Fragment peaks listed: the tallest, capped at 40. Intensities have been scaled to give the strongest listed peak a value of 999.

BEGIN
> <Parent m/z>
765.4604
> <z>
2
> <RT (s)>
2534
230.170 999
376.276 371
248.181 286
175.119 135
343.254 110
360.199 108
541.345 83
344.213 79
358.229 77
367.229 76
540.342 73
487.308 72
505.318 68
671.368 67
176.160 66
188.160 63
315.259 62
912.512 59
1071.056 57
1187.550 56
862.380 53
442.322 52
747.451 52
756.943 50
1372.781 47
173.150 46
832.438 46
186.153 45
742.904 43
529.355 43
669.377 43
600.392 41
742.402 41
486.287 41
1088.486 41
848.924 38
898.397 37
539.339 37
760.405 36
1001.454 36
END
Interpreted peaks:
230.170,whole tag
358.229,b1
376.276,y1
486.287,b2
487.308,y2-H2O
505.318,y2
600.392,y3-H2O
671.368,b4
756.943,prec-NH3(2+)
912.512,b6
Call: [+229.1629]-QQGQLQIEK[+229.1629] (0.99)
Elemental formula: C61[13C]8H118N16[15N]2O20
Calculated mass: 1528.8979 Da
Cleavages seen: 6 of 8
Source protein: Short stop, isoform H (shot, A1Z9J3)
Location: 886-894
Protein's organism: Drosophila melanogaster
Measured neutral mass: 1528.906 Da
Residues whose order the peaks leave open: G3-Q4, L5-Q6

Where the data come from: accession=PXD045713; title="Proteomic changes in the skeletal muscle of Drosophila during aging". Taxonomy: Drosophila melanogaster. The peptides result from digestion with trypsin. Acquisition: HCD on Orbitrap Fusion.